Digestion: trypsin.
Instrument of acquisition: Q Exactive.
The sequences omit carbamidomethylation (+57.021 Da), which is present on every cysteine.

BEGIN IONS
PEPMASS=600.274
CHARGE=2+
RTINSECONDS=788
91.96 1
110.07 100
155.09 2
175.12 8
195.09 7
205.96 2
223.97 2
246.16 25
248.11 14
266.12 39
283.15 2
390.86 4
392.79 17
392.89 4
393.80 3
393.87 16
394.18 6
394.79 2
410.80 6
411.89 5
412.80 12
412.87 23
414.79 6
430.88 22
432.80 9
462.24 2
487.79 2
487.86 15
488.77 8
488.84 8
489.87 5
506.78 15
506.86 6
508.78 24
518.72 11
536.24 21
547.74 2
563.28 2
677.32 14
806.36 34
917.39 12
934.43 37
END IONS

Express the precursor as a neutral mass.
The value is 1198.533 Da, the product of (m/z − 1.00728) and 2.

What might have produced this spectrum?
AGHQENTSEAR (confident)

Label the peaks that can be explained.
110.07 → immonium H
175.12 → y1
195.09 → int. GH
246.16 → y2
248.11 → b3-18
266.12 → b3
394.18 → b4
536.24 → y9^2
563.28 → y5
677.32 → y6
806.36 → y7
917.39 → y8-17
934.43 → y8